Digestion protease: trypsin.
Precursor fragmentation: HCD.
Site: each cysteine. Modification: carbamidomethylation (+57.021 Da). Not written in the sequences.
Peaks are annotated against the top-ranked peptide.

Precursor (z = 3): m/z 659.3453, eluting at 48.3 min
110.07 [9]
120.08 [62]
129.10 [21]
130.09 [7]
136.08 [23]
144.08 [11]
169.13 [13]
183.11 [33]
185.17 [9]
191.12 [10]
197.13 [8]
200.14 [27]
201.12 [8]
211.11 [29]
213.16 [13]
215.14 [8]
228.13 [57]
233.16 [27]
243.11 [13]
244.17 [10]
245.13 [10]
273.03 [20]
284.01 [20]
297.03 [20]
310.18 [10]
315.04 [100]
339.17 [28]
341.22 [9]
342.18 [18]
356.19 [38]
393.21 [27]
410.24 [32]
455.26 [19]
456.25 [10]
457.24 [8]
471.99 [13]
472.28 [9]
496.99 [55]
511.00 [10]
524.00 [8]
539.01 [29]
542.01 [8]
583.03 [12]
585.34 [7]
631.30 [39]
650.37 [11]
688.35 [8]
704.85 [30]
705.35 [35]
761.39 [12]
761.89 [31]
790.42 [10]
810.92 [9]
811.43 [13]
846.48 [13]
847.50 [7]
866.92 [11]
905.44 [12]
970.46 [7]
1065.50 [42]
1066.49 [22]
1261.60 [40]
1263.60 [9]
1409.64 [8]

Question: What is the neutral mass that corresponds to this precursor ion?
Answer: 1975.014 Da, obtained as 3 × (m/z − 1.00728).

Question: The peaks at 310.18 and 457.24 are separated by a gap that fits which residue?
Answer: The spacing of 147.06 matches phenylalanine (F), whose residue mass is 147.07.

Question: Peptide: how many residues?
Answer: Its length is 16 residues.

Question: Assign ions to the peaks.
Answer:
- 310.18: y2
- 457.24: y3
- 585.34: y4
- 1065.50: y8
- 1261.60: y10
- 631.30: y10 2+
- 704.85: y11 2+
- 761.39: y12 2+
- 810.92: y13 2+
- 228.13: b2
- 356.19: b3
- 455.26: b4
- 129.10: y1-H2O
- 130.09: y1-NH3
- 342.18: y5-NH3 2+
- 211.11: b2-NH3
- 339.17: b3-NH3
- 200.14: a2
- 341.22: int. QVI
- 120.08: imm F
- 136.08: imm Y
- 705.35: y11 2+ 13C
- 811.43: y13 2+ 13C

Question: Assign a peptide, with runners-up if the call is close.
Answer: LNQVIFPVSYN[Deamidated]DKFYK - 0.99

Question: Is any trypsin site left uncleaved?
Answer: 1, on the C-terminal side of K13.

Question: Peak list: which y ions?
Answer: y2, y3, y4, y8, y10, y11, y12 and y13.

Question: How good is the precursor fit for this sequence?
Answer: The error is +2.5 ppm relative to the theoretical m/z of 659.3436.

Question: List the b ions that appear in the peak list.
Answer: b2, b3 and b4.